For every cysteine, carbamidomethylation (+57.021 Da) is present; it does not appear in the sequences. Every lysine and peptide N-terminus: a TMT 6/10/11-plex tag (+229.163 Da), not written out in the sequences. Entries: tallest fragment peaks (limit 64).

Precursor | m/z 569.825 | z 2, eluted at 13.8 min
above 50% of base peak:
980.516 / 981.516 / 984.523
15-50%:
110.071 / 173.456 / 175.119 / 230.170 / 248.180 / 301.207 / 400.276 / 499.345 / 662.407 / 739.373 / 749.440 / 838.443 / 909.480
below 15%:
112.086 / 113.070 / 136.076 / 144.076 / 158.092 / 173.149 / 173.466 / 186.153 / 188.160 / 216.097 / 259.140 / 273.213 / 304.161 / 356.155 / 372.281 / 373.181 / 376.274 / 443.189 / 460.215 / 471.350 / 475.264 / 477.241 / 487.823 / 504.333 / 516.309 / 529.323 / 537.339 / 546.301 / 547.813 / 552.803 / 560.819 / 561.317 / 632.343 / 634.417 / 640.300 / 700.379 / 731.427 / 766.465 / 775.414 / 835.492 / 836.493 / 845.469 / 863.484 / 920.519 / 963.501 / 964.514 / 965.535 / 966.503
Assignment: AVVYSNTR 0.99
Bond coverage: 7 of 7; Residues the ladder does not order: none
Fragment matches:
ion	m/z
cleaved tag	230.170
b3	499.345
y1	175.119
b4	662.407
y7	838.443
b2	400.276
b1	301.207
y6	739.373
b5	749.440
b6	863.484
precursor-NH3(2+)	561.317
precursor-H2O(2+)	560.819
y5	640.300
a1	273.213
imm(Y)	136.076
y2-NH3	259.140
a3	471.350
a2	372.281
y1-NH3	158.092
b6-H2O	845.469
y3-NH3	373.181
imm(R-NH3)	112.086
y4	477.241
y4-NH3	460.215
b5-H2O	731.427
internal-NT	216.097
a4	634.417
a6	835.492

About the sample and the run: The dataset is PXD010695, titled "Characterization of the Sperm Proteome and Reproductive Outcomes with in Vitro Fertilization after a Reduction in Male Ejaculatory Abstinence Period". The sample was obtained from Homo sapiens. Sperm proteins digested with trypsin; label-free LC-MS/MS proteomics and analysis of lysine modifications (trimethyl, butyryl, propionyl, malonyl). The sample: material: sperm from semen; clinical group: normal. Digestion enzyme: trypsin. How were the spectra acquired? On Orbitrap Fusion, using HCD.